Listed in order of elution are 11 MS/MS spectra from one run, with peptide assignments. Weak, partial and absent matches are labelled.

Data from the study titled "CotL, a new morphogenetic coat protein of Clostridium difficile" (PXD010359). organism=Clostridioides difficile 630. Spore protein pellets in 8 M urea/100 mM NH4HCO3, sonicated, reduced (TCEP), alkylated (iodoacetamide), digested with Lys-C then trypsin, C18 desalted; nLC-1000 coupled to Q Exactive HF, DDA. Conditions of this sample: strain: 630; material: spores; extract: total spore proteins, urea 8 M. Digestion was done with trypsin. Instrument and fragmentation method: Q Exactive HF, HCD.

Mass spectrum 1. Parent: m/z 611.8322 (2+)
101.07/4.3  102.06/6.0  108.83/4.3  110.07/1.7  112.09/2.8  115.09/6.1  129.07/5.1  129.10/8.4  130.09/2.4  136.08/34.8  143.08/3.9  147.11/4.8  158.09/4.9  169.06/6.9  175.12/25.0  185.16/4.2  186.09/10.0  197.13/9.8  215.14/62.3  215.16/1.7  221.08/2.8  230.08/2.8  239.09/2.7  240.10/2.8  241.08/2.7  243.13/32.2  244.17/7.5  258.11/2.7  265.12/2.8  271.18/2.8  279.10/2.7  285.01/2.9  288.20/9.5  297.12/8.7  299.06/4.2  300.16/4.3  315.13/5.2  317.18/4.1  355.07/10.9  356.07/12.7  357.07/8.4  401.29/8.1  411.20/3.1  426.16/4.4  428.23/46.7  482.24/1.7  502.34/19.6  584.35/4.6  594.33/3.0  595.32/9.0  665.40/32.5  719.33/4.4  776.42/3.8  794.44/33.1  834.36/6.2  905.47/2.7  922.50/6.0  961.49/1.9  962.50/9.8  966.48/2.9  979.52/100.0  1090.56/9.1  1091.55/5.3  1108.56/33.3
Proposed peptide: IEGQEYTILR with an M+1 precursor
Confidence in the match: firm
Modifications: none
Matched intensity: 69%
What each peak is: 979.52 = y(8), 215.14 = a(2), 136.08 = Y immonium, 1108.56 = y(9), 794.44 = y(6), 665.40 = y(5), 243.13 = b(2), 175.12 = y(1), 502.34 = y(4), 186.09 = int(GQ), 962.50 = y(8)-NH3, 288.20 = y(2), 1090.56 = y(9)-H2O, 297.12 = int(EGQ-H2O), 401.29 = y(3), 922.50 = y(7), 102.06 = E immonium, 315.13 = int(EGQ), 158.09 = y(1)-NH3, 101.07 = Q immonium, 300.16 = b(3), 776.42 = y(6)-H2O, 271.18 = y(2)-NH3, 240.10 = int(QE-H2O), 112.09 = R-NH3 immonium, 265.12 = int(YT), 258.11 = int(QE), 905.47 = y(7)-NH3

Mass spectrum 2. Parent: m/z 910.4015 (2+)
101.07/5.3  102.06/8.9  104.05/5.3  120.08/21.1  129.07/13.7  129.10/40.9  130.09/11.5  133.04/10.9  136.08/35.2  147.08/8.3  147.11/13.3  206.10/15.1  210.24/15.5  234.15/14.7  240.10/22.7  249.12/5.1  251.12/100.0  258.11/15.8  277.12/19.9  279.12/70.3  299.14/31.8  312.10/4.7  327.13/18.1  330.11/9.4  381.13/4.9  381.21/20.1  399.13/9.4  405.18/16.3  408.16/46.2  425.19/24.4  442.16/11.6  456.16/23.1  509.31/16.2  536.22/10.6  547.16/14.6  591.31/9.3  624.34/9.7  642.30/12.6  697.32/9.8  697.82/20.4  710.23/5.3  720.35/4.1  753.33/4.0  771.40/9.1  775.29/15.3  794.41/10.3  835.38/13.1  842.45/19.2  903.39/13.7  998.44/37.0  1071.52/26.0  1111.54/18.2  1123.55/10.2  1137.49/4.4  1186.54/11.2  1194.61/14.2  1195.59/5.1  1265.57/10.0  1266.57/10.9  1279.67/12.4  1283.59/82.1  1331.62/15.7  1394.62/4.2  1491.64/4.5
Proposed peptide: MFEQPDGGDAFDKFSK with an M+1 precursor
Confidence in the match: firm
Modifications: none
Matched intensity: 64%
What each peak is: 251.12 = a(2), 1283.59 = y(12), 279.12 = b(2), 408.16 = b(3), 129.10 = y(1)-H2O, 1071.52 = y(10), 240.10 = int(EQ-H2O), 120.08 = F immonium, 697.82 = y(13)-NH3++, 381.21 = y(3), 277.12 = int(FE), 842.45 = y(7), 327.13 = int(PDGG), 405.18 = int(FEQ), 509.31 = y(4), 258.11 = int(EQ), 234.15 = y(2), 147.11 = y(1), 835.38 = y(15)-H2O++, 642.30 = y(12)++, 442.16 = int(PDGGD), 130.09 = y(1)-NH3, 1186.54 = y(11), 1266.57 = y(12)-NH3, 536.22 = b(4), 1265.57 = y(12)-H2O, 697.32 = y(13)-H2O++, 624.34 = y(5), 102.06 = E immonium, 101.07 = Q immonium, 104.05 = M immonium, 249.12 = int(FE-CO), 1394.62 = y(13)-NH3

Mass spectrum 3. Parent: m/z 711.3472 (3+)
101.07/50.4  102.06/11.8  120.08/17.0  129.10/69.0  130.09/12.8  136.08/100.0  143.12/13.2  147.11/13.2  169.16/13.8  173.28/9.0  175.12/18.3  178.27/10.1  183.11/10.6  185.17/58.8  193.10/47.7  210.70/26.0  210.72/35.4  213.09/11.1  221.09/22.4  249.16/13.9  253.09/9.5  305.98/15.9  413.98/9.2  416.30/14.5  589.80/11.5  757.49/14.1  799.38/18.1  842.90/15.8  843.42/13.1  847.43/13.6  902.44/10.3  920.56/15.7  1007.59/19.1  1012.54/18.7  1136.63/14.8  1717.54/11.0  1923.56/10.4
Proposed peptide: GYQVSGSDSN[Deamidated]ESYLLDKLR
Confidence in the match: good
Modifications: deamidation on N10
Mass error: +6.0 ppm
Matched intensity: 45%
What each peak is: 136.08 = Y immonium, 101.07 = Q immonium, 193.10 = a(2), 221.09 = b(2), 1007.59 = y(8), 175.12 = y(1), 799.38 = y(14)++, 842.90 = y(15)++, 920.56 = y(7), 1136.63 = y(9), 416.30 = y(3), 757.49 = y(6), 102.06 = E immonium

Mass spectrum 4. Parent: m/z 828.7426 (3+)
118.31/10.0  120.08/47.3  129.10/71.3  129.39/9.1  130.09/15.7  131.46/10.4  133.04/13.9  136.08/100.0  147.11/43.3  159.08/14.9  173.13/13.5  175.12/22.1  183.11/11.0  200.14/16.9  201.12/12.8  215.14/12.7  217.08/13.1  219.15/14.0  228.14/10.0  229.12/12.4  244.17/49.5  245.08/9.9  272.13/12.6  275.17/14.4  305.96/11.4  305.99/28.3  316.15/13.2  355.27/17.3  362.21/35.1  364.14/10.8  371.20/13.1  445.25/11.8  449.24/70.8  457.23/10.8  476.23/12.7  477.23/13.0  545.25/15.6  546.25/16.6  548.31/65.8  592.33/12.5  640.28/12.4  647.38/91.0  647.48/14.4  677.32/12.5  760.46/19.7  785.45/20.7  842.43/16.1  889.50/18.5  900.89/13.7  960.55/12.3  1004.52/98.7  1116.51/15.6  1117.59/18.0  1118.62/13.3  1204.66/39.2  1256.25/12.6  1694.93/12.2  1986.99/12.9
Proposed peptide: KLIEENN[Deamidated]C[Carbamidomethyl]NYSIDEIVVSSGAK with an M+1 precursor
Confidence in the match: tentative
Could also be: KLIEEN[Deamidated]NC[Carbamidomethyl]NYSIDEIVVSSGAK with an M+1 precursor, speculative
What each peak is (first sequence): 136.08 = Y immonium, 1004.52 = y(10), 647.38 = y(7), 129.10 = y(1)-H2O, 449.24 = y(5), 548.31 = y(6), 147.11 = y(1), 1204.66 = y(12), 362.21 = y(4), 760.46 = y(8), 889.50 = y(9), 1117.59 = y(11), 355.27 = b(3), 200.14 = y(2)-H2O, 842.43 = b(7), 130.09 = y(1)-NH3, 1116.51 = b(9), 275.17 = y(3), 133.04 = C(cam) immonium, 316.15 = int(SID), 217.08 = int(DE-CO), 201.12 = y(2)-NH3, 640.28 = b(10)++, 229.12 = int(ID), 445.25 = y(9)++, 457.23 = int(DEIV), 245.08 = int(DE)

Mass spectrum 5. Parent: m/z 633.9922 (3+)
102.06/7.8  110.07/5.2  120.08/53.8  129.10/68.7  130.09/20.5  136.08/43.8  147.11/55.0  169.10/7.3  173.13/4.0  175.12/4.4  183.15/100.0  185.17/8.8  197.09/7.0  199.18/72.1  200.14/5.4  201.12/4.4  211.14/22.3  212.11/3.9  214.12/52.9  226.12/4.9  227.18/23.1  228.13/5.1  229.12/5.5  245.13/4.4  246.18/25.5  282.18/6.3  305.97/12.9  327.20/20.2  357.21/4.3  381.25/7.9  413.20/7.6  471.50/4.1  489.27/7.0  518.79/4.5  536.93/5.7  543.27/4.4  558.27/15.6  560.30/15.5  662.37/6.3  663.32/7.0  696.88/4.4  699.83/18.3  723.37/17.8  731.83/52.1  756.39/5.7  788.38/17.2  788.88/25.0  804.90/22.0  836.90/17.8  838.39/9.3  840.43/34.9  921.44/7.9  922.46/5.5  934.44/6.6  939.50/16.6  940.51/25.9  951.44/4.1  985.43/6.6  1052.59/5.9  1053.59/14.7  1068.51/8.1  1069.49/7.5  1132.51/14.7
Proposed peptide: ILPISDKFM[Oxidation]DYANEVK with an M+1 precursor
Confidence in the match: firm
Modifications: oxidation on M9
Matched intensity: 69%
What each peak is: 183.15 = int(LP-CO), 199.18 = a(2), 129.10 = y(1)-H2O, 147.11 = y(1), 120.08 = F immonium, 731.83 = y(12)++, 136.08 = Y immonium, 246.18 = y(2), 788.88 = y(13)++ 13C, 227.18 = b(2), 211.14 = int(LP), 804.90 = y(14)-CH4SO++, 130.09 = y(1)-NH3, 699.83 = y(12)-CH4SO++, 836.90 = y(14)++, 723.37 = y(6), 788.38 = y(13)++, 560.30 = y(5), 1132.51 = y(9), 838.39 = y(7), 1068.51 = y(9)-CH4SO, 102.06 = E immonium, 413.20 = int(PISD), 489.27 = y(4), 985.43 = y(8), 229.12 = int(EV), 245.13 = y(4)++, 201.12 = int(IS), 357.21 = y(3)-H2O, 173.13 = int(IS-CO)

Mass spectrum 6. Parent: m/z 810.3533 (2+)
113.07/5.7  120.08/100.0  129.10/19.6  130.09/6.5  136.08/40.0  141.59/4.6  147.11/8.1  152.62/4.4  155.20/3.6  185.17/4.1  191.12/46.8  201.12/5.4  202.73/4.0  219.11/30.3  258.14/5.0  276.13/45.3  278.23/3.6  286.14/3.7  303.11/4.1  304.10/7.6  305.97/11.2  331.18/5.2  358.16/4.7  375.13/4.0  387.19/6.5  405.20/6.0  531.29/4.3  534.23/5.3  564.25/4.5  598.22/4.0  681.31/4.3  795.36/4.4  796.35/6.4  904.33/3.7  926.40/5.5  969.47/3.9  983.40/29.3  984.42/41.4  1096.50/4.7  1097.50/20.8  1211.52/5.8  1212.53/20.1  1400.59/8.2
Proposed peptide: FAGMDLGMNFEEEK with an M+2 precursor
Confidence in the match: firm
Modifications: none
Matched intensity: 69%
What each peak is: 120.08 = F immonium, 191.12 = a(2), 276.13 = b(3), 219.11 = b(2), 983.40 = y(8), 1097.50 = y(9) 13C, 1212.53 = y(10) 13C, 129.10 = y(1)-H2O, 147.11 = y(1), 304.10 = int(GMD), 387.19 = y(3)-H2O, 130.09 = y(1)-NH3, 405.20 = y(3), 1211.52 = y(10), 926.40 = y(7), 534.23 = y(4), 258.14 = y(2)-H2O, 1096.50 = y(9), 795.36 = y(6), 681.31 = y(5), 303.11 = int(GMN), 375.13 = int(AGMD), 286.14 = int(DLG)

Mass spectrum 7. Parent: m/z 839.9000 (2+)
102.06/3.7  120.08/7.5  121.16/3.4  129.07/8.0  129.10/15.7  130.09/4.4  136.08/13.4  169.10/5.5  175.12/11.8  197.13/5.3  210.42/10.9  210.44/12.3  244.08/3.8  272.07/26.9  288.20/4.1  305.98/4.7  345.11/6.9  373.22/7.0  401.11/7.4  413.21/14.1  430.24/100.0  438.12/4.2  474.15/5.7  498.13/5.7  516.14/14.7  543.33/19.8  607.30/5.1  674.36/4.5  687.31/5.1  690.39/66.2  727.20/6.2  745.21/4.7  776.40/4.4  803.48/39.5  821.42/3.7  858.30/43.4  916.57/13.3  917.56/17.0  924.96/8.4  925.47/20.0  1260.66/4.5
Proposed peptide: QC[Carbamidomethyl]EDN[Deamidated]NIIFIGPTR with an M+1 precursor
Confidence in the match: tentative
Could also be: QC[Carbamidomethyl]EDNN[Deamidated]IIFIGPTR with an M+1 precursor, speculative
What each peak is (first sequence): 430.24 = y(4), 690.39 = y(6), 858.30 = b(7)-NH3, 803.48 = y(7), 272.07 = b(2)-NH3, 543.33 = y(5), 516.14 = b(4)-NH3, 413.21 = y(4)-NH3, 916.57 = y(8), 175.12 = y(1), 120.08 = F immonium, 401.11 = b(3)-NH3, 373.22 = y(3), 345.11 = int(DN[Deamidated]N), 474.15 = int(EDN[Deamidated]N), 745.21 = b(6)-NH3, 1260.66 = y(11), 102.06 = E immonium

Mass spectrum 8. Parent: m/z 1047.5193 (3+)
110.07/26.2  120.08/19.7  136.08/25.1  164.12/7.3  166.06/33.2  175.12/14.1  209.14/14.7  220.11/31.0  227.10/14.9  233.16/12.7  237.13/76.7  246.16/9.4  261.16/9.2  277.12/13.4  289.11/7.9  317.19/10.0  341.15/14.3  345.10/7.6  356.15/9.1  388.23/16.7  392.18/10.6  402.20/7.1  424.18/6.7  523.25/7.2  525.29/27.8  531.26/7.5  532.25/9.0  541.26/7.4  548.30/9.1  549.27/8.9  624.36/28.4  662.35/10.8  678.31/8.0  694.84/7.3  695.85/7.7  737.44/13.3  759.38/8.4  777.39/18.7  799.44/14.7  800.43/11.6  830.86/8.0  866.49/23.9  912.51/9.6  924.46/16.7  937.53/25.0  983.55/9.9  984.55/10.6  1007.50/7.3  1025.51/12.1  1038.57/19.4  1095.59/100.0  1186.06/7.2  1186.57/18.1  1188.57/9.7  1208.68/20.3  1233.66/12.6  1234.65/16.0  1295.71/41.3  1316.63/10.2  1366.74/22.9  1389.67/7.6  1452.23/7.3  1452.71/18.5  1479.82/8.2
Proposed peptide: VHPENTVFTYQGDGDLASIGTAEIVHAAAR with an M+1 precursor
Confidence in the match: firm
Modifications: none
Matched intensity: 67%
What each peak is: 1095.59 = y(11), 237.13 = b(2), 1295.71 = y(13), 624.36 = y(6), 525.29 = y(5), 110.07 = H immonium, 136.08 = Y immonium, 937.53 = y(9), 866.49 = y(8), 1366.74 = y(14), 1208.68 = y(12), 120.08 = F immonium, 1038.57 = y(10), 777.39 = b(7), 388.23 = y(4), 924.46 = b(8), 227.10 = int(PE), 209.14 = a(2), 341.15 = int(PEN), 175.12 = y(1), 737.44 = y(7), 1025.51 = b(9), 1316.63 = b(11), 317.19 = y(3), 1188.57 = b(10), 246.16 = y(2), 548.30 = y(11)++, 759.38 = b(7)-H2O, 1479.82 = y(15), 678.31 = b(6), 830.86 = b(15)++, 345.10 = int(GDGD), 541.26 = int(PENTV), 1007.50 = b(9)-H2O, 1452.23 = y(28)++

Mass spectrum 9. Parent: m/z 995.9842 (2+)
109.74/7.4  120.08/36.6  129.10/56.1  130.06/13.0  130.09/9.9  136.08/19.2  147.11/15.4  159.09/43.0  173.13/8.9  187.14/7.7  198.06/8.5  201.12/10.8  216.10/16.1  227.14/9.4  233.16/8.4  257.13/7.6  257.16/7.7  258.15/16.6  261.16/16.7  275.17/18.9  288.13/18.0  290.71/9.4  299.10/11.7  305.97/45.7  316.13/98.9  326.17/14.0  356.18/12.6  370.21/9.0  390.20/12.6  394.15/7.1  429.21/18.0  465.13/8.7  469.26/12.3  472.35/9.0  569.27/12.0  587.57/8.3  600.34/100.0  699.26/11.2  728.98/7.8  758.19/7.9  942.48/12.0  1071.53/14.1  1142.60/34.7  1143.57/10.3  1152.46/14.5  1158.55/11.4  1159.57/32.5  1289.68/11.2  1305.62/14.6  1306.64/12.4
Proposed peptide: WELANAFSELNDPIDQK with an M+1 precursor
Confidence in the match: firm
Modifications: none
Matched intensity: 57%
What each peak is: 600.34 = y(5), 316.13 = b(2), 129.10 = y(1)-H2O, 159.09 = W immonium, 120.08 = F immonium, 275.17 = y(2), 429.21 = b(3), 288.13 = a(2), 258.15 = y(2)-NH3, 147.11 = y(1), 1305.62 = y(11), 1071.53 = y(9), 326.17 = int(DPI), 390.20 = y(3), 942.48 = y(8), 1158.55 = y(10), 130.09 = y(1)-NH3, 370.21 = int(LANA), 257.16 = y(2)-H2O, 257.13 = int(ANA)

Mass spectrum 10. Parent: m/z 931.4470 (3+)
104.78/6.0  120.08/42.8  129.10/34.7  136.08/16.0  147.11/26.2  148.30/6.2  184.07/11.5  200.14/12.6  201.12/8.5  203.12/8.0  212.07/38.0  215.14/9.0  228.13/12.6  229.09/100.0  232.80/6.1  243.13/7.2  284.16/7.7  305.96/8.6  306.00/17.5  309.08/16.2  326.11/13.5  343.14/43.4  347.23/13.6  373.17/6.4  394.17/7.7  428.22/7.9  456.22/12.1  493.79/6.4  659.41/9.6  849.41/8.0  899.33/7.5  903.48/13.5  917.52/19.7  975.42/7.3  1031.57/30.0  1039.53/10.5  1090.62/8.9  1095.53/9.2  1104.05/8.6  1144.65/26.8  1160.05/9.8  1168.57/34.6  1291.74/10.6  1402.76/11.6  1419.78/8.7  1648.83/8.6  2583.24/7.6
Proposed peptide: NNNIEEDEWDIQFIKEDALQSIK with an M+1 precursor
Confidence in the match: good
Modifications: none
Matched intensity: 76%
What each peak is: 229.09 = b(2), 343.14 = b(3), 120.08 = F immonium, 212.07 = b(2)-NH3, 129.10 = y(1)-H2O, 1168.57 = y(19)++, 1031.57 = y(9), 1144.65 = y(10), 147.11 = y(1), 347.23 = y(3), 326.11 = b(3)-NH3, 903.48 = y(8), 228.13 = int(NI), 200.14 = int(NI-CO), 456.22 = b(4), 1402.76 = y(12)-NH3, 1291.74 = y(11), 1039.53 = y(17)++, 1160.05 = y(19)-NH3++, 659.41 = y(6), 1095.53 = y(18)-NH3++, 215.14 = int(IE-CO), 1419.78 = y(12), 1104.05 = y(18)++, 201.12 = int(SI), 428.22 = int(DALQ), 243.13 = int(IE), 373.17 = int(KED)

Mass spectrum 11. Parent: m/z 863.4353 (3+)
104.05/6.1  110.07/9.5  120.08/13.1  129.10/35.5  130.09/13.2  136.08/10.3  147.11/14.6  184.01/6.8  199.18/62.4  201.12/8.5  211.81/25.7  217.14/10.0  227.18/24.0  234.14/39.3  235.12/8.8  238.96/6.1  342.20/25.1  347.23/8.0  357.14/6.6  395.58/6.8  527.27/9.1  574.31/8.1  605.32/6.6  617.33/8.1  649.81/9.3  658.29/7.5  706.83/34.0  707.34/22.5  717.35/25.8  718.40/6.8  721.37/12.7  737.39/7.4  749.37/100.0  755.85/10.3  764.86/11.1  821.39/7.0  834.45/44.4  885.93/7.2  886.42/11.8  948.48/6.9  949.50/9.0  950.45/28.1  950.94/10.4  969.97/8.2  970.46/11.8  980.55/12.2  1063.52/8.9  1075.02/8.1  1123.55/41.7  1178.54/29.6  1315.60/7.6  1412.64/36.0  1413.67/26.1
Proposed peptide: LLDPPLHEFLPHDDETIEELSK with an M+1 precursor
Confidence in the match: firm
Modifications: none
Matched intensity: 63%
What each peak is: 749.37 = y(19)+++, 199.18 = a(2), 1123.55 = y(19)++, 234.14 = y(2), 1412.64 = y(12), 129.10 = y(1)-H2O, 706.83 = y(12)++, 1178.54 = y(10), 342.20 = b(3), 227.18 = b(2), 147.11 = y(1), 130.09 = y(1)-NH3, 120.08 = F immonium, 721.37 = int(PPLHEF), 110.07 = H immonium, 527.27 = int(LHEF), 1063.52 = y(9), 235.12 = int(PH), 201.12 = int(LS), 969.97 = y(16)++, 1075.02 = y(18)++, 347.23 = y(3), 1315.60 = y(11), 658.29 = y(11)++, 948.48 = y(8), 718.40 = y(6), 605.32 = y(5)